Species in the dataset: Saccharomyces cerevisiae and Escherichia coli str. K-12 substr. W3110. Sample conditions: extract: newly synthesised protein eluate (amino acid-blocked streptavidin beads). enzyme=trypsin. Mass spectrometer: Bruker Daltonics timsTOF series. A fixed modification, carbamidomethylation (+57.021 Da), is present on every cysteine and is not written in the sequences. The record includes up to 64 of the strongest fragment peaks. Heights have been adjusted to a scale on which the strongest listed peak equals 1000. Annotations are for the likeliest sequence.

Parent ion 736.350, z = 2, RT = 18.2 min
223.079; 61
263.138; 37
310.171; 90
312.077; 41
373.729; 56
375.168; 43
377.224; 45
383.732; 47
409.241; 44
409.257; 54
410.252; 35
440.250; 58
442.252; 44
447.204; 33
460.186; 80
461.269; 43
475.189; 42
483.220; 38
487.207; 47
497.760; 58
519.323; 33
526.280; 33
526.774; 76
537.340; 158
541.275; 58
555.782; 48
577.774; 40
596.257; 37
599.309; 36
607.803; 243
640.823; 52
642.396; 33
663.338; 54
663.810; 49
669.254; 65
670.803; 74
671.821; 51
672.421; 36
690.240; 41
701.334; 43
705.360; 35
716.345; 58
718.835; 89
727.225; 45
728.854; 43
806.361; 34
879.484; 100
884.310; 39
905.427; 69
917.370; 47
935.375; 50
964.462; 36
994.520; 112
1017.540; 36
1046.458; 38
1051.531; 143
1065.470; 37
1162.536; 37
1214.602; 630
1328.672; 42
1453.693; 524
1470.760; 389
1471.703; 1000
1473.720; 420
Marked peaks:
mz,ion
310.171,y(2)
409.241,y(3)
440.250,y(7)^2+
460.186,b(4)-18
497.760,y(8)^2+
526.280,y(9)^2+
537.340,y(4)
607.803,y(10)^2+
690.240,b(6)-18
879.484,y(7)
917.370,b(8)-18
935.375,b(8)
994.520,y(8)
1046.458,b(9)-17
1051.531,y(9)
1162.536,b(10)
1214.602,y(10)
1471.703,precursor
Top candidate: EQYGDDQVKVYK (prob. 0.99)
Calculated monoisotopic mass: 1470.6991 Da
Share of listed intensity explained: 47%
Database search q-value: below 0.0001
Protein match: Glutathione reductase (gor, P06715)
Observed mass: 1470.685 Da
Order not fixed by the main ion series: E1-Q2, D6-V8, Y11-K12